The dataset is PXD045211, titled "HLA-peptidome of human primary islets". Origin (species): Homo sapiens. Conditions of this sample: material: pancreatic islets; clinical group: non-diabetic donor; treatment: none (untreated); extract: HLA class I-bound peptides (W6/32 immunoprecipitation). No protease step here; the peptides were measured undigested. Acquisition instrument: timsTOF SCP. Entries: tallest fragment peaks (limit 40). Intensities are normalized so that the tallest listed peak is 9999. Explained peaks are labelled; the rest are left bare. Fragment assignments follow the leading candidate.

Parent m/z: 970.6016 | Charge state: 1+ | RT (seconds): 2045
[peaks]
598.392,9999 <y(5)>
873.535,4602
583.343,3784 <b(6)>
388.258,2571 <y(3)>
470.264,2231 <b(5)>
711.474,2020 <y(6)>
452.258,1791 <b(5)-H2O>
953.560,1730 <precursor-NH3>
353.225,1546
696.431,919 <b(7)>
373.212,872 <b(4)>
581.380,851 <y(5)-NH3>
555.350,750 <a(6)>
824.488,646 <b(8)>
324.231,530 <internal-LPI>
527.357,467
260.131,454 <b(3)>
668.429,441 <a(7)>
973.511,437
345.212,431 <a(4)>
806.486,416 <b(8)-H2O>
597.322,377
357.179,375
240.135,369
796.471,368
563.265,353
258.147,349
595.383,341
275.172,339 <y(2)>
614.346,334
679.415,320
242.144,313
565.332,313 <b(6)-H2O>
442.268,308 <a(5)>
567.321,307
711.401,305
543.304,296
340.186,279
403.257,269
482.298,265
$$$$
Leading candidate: TSALPIIQK
ID confidence: very high
Modifications: none | Chemical formula: C44H79N11O13 | Calculated mass: 969.5859 Da | Matched intensity: 72% | Bond coverage: 6 of 8 | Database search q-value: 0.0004 | Precursor neutral mass: 969.594 Da